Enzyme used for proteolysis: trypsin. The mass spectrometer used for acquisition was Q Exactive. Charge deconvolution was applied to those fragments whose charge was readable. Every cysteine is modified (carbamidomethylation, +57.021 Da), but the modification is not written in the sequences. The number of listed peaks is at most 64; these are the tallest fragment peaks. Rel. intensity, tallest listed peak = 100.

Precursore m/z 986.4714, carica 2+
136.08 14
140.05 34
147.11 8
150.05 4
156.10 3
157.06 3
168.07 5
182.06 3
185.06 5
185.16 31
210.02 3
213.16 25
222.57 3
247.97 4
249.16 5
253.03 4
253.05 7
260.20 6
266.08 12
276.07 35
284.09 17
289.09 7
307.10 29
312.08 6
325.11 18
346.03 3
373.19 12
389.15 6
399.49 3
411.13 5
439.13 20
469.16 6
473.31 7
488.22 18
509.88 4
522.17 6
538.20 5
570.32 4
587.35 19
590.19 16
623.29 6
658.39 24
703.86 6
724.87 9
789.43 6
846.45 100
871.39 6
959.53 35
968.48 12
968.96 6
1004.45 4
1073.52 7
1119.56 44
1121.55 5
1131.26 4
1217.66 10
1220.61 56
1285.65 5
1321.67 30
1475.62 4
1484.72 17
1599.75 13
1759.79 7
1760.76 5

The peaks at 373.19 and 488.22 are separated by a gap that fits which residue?
With a residue mass of 115.03, aspartate (D) matches the gap of 115.03.

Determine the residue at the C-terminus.
K (lysine).

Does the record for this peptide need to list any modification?
No modification to report.

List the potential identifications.
VICDYTTCIGMANNVLK (prob. 99%)

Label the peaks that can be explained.
136.08 imm(Y), 147.11 y(1), 185.16 a(2), 213.16 b(2), 260.20 y(2), 276.07 int. CD, 373.19 b(3), 389.15 int. ICD, 439.13 int. CDY, 473.31 y(4), 488.22 b(4), 570.32 y(5)-NH3, 587.35 y(5), 658.39 y(6), 789.43 y(7), 846.45 y(8), 871.39 y(15)-H2O^2+, 959.53 y(9), 1119.56 y(10), 1220.61 y(11), 1321.67 y(12), 1484.72 y(13), 1599.75 y(14), 1759.79 y(15)

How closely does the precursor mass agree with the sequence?
Calc. m/z 986.4705, error +0.9 ppm.

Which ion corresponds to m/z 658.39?
The signal at m/z 658.39 corresponds to y(6), namely the last 6 residues (ANNVLK), charge 1+.

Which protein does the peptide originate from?
F-box domain-containing protein (NEMVEDRAFT_v1g200069, A7RPB7), residues 432 to 448.